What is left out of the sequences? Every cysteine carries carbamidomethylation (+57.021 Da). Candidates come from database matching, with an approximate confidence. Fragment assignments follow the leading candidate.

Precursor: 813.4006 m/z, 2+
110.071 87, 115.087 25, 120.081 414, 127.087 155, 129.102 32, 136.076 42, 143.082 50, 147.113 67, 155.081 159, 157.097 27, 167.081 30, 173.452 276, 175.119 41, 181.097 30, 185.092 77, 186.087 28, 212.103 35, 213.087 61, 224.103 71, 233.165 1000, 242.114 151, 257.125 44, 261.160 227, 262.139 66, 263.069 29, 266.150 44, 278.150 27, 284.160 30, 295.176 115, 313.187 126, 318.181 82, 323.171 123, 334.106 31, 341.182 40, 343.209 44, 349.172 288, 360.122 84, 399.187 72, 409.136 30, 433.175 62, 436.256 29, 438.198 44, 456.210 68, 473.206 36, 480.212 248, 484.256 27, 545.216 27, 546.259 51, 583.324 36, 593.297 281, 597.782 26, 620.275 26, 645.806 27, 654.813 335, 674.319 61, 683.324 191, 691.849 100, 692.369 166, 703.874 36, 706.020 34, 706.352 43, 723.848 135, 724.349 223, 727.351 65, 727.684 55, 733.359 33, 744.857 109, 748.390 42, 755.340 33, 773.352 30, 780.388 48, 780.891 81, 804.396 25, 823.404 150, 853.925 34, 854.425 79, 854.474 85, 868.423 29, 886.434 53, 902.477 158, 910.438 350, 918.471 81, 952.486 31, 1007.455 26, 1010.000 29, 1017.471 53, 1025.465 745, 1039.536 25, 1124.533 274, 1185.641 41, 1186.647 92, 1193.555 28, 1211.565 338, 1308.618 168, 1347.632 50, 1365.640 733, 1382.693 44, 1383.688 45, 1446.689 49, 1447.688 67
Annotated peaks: 147.113: y1 +K, 262.139: y2 +D, 349.172: y3 +S, 480.212: y4 +M, 593.297: y5 +L, 692.369: y6 +V, 823.404: y7 +M, 910.438: y8 +S, 1025.465: y9 +D, 1124.533: y10 +V, 1211.565: y11 +S, 1308.618: y12 +P, 654.813: y12^2, 1365.640: y13 +G, 683.324: y13^2, 261.160: b2 +FI, 318.181: b3 +G, 129.102: y1-H2O, 1007.455: y9-H2O, 1193.555: y11-H2O, 645.806: y12-H2O^2, 1347.632: y13-H2O, 674.319: y13-H2O^2, 484.256: b5-H2O, 583.324: b6-H2O, 233.165: a2, 804.396: p-H2O^2, 127.087: internal GP-CO, 155.081: internal GP, 157.097: internal PS-CO, 167.081: internal PS-H2O, 185.092: internal PS, 224.103: internal GPS-H2O, 242.114: internal GPS, 266.150: internal PSV-H2O, 284.160: internal PSV, 334.106: internal DSM, 341.182: internal GPSV, 399.187: internal PSVD, 433.175: internal VDSM, 120.081: Imm-F
Sequence: FIGPSVDSMVLMSDK
Chance of being right: 0.99
PTMs: none
Calculated mass: 1624.7841 Da
Explained intensity: 67%
Cleavages seen: 13 of 14
Measured neutral mass: 1624.787 Da
Residues whose order the peaks leave open: F1-I2

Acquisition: The study covers Sulfurospirillum multivorans and Sulfurospirillum cavolei NBRC 109482. Proteins were digested with trypsin. Acquired on Orbitrap Fusion with HCD.